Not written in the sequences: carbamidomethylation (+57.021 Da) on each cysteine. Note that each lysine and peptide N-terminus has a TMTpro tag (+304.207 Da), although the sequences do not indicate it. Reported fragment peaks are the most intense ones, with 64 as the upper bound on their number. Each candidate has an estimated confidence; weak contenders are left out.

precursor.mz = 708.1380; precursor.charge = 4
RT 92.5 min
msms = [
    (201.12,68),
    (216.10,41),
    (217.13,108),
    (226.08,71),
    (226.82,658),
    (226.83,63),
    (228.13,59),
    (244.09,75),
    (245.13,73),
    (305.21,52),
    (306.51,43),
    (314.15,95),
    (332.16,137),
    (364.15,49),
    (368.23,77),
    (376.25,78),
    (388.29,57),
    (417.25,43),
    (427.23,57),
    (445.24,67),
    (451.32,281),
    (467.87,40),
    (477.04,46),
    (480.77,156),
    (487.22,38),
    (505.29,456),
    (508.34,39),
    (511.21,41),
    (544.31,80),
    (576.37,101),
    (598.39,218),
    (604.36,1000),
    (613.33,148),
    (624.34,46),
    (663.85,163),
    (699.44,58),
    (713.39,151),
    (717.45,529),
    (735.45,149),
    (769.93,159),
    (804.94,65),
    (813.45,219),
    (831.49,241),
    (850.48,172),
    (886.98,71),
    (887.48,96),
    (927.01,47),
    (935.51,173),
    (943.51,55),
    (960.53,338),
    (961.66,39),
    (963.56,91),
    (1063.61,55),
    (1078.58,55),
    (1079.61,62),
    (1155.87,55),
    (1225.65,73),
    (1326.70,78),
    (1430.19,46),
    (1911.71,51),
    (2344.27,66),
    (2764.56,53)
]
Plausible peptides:
- AEVLNEPFSLVTFDIDHFK (prob. 0.99)
Mods: only the fixed ones; Elemental formula: C120[13C]14H203N25[15N]4O37; Theoretical neutral mass: 2828.5246 Da; Precursor mass error: -0.6 ppm; Share of listed intensity explained: 77%; Protein match: diguanylate cyclase (Bd0742, Q6MPU8); Neutral mass: 2828.523 Da
Ion assignments: 201.12 -> internal SL, 216.10 -> internal NE-28, 217.13 -> internal PF-28, 226.08 -> internal NE-18, 228.13 -> internal LN, 244.09 -> internal NE, 245.13 -> internal PF, 305.21 -> intact tag, 314.15 -> internal PFS-18, 332.16 -> internal PFS, 364.15 -> internal TFD, 368.23 -> y3^2, 376.25 -> b1, 445.24 -> internal PFSL, 451.32 -> y1, 505.29 -> b2, 544.31 -> internal PFSLV, 576.37 -> a3, 598.39 -> y2, 604.36 -> b3, 613.33 -> y7^2, 663.85 -> y8^2, 699.44 -> b4-18, 713.39 -> y9^2, 717.45 -> b4, 735.45 -> y3, 769.93 -> y10^2, 813.45 -> y11^2, 831.49 -> b5, 850.48 -> y4, 886.98 -> y12^2, 887.48 -> y12^2 isotope, 935.51 -> y13^2, 943.51 -> b6-17, 960.53 -> b6, 963.56 -> y5, 1078.58 -> y6, 1225.65 -> y7, 1326.70 -> y8

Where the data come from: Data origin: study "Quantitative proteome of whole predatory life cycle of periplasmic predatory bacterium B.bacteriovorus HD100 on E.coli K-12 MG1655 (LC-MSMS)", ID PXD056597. Sample from Bdellovibrio bacteriovorus HD100. Sample details: strain: HD100 and K-12 MG1655; material: cell pellet; genotype: wild type; medium: Ca/HEPES buffer. The enzyme used for digestion was trypsin. Measured on Orbitrap Fusion Lumos.